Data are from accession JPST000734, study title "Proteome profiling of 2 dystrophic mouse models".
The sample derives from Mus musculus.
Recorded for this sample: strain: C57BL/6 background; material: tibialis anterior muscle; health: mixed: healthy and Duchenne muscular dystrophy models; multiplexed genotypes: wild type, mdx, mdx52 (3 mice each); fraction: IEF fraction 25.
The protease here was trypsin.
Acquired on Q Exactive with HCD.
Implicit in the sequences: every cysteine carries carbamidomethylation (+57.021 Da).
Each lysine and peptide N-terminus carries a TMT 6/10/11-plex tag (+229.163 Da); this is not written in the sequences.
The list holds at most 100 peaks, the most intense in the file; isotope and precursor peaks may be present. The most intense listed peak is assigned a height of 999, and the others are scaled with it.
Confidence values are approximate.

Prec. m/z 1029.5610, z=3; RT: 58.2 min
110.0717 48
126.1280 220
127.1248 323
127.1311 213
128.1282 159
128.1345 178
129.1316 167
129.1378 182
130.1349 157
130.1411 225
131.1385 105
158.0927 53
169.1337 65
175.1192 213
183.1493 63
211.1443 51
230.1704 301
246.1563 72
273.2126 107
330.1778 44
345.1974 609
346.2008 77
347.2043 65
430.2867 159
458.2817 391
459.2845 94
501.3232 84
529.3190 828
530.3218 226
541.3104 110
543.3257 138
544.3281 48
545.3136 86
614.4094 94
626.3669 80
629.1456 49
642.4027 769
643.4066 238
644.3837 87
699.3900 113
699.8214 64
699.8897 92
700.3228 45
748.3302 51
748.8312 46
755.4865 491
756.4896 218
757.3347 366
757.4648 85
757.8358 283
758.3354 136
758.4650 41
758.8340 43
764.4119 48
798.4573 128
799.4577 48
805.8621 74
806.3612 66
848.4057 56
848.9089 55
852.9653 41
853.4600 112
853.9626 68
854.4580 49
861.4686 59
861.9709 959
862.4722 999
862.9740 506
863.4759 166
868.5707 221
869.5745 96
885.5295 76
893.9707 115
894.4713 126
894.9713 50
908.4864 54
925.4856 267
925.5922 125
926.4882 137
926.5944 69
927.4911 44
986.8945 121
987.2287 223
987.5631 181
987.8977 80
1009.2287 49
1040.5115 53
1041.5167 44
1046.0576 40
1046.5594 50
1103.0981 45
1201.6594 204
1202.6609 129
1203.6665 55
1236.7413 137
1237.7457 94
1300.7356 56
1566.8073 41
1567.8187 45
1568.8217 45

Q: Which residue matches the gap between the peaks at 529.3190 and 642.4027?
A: Gap: 113.0837 | Match: leucine or isoleucine (L/I) | Residue mass: 113.0841

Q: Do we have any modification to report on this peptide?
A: Yes, the peptide is modified: oxidation on M8 and oxidation on M19.

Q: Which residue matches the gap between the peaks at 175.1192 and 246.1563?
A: The separation is 71.0371, consistent with alanine (A) at residue mass 71.0371.

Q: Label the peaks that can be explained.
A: [(126.1280, "reporter"), (127.1248, "reporter"), (127.1311, "reporter"), (128.1282, "reporter"), (128.1345, "reporter"), (129.1316, "reporter"), (129.1378, "reporter"), (130.1349, "reporter"), (130.1411, "reporter"), (131.1385, "reporter"), (158.0927, "y1-NH3"), (175.1192, "y1"), (230.1704, "cleaved tag"), (246.1563, "y2"), (330.1778, "y3-NH3"), (345.1974, "b1"), (346.2008, "b1 13C"), (430.2867, "a2"), (458.2817, "b2"), (459.2845, "b2 13C"), (501.3232, "a3"), (529.3190, "b3"), (530.3218, "b3 13C"), (543.3257, "y5"), (544.3281, "internal-KDA"), (614.4094, "a4"), (626.3669, "y6-CH4SO"), (642.4027, "b4"), (643.4066, "b4 13C"), (755.4865, "b5"), (756.4896, "b5 13C"), (798.4573, "internal-PVEKD"), (799.4577, "internal-PVEKD 13C"), (853.4600, "y21 3+"), (861.9709, "y14-CH4SO 2+"), (862.4722, "y14-CH4SO 2+ 13C"), (862.9740, "y14-CH4SO 2+ 13C2"), (863.4759, "y14-CH4SO 2+ 13C3"), (868.5707, "b6"), (869.5745, "b6 13C"), (893.9707, "y14 2+"), (894.4713, "y14 2+ 13C"), (894.9713, "y14 2+ 13C2"), (925.4856, "y9-CH4SO"), (925.5922, "b7"), (926.4882, "y9-CH4SO 13C"), (926.5944, "b7 13C"), (927.4911, "y9-CH4SO 13C2"), (1040.5115, "y10-CH4SO"), (1041.5167, "y10-CH4SO 13C"), (1236.7413, "b10-CH4SO"), (1237.7457, "b10-CH4SO 13C"), (1300.7356, "b10")]

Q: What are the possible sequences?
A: DLAILLGM[Oxidation]LDPVEKDANNM[Oxidation]PVTAR 99%